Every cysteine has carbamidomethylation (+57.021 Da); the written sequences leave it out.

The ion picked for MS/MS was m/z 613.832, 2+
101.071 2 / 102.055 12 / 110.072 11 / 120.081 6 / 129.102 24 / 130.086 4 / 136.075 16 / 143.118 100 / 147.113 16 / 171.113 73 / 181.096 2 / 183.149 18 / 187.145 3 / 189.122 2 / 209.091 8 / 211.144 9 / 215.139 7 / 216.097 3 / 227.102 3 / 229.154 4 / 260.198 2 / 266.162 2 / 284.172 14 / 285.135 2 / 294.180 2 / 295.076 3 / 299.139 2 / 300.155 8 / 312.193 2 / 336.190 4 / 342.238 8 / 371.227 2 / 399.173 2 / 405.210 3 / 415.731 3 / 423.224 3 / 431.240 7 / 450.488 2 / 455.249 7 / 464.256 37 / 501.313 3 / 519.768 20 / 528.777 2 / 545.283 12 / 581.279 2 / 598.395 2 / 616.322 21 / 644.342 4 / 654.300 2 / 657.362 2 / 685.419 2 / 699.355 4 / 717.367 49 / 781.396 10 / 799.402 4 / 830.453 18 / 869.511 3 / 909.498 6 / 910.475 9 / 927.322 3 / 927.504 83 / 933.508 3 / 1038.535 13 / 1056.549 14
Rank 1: AVEPLTANFHK, 99%
PTMs: none
Molecular formula: C56H87N15O16
Theoretical neutral mass: 1225.6455 Da
Share of listed intensity explained: 87%
Protein match: Gamma-glutamyl hydrolase (GGH, Q92820)
Protein positions: 186-196
Peak assignments: 147.113 -> y1+ | 284.172 -> y2+ | 431.240 -> y3+ | 545.283 -> y4+ | 616.322 -> y5+ | 717.367 -> y6+ | 830.453 -> y7+ | 415.731 -> y7++ | 927.504 -> y8+ | 464.256 -> y8++ | 1056.549 -> y9+ | 528.777 -> y9++ | 171.113 -> b2+ | 300.155 -> b3+ | 129.102 -> y1-H2O+ | 130.086 -> y1-NH3+ | 266.162 -> y2-H2O+ | 699.355 -> y6-H2O+ | 909.498 -> y8-H2O+ | 910.475 -> y8-NH3+ | 455.249 -> y8-H2O++ | 1038.535 -> y9-H2O+ | 519.768 -> y9-H2O++ | 143.118 -> a2+ | 183.149 -> int. PL-CO | 187.145 -> int. LT-CO | 209.091 -> int. EP-H2O | 211.144 -> int. PL | 215.139 -> int. LT | 227.102 -> int. EP | 285.135 -> int. FH | 294.180 -> int. PLT-H2O | 312.193 -> int. PLT | 644.342 -> int. PLTANF | 102.055 -> imm(E) | 110.072 -> imm(H) | 120.081 -> imm(F)

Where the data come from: The sample comes from Homo sapiens. The sample: strain: SUP-B15; material: cells; extract: HLA class I bound peptides (immunoprecipitation); method: Q Exactive. The peptide ions were fragmented by HCD.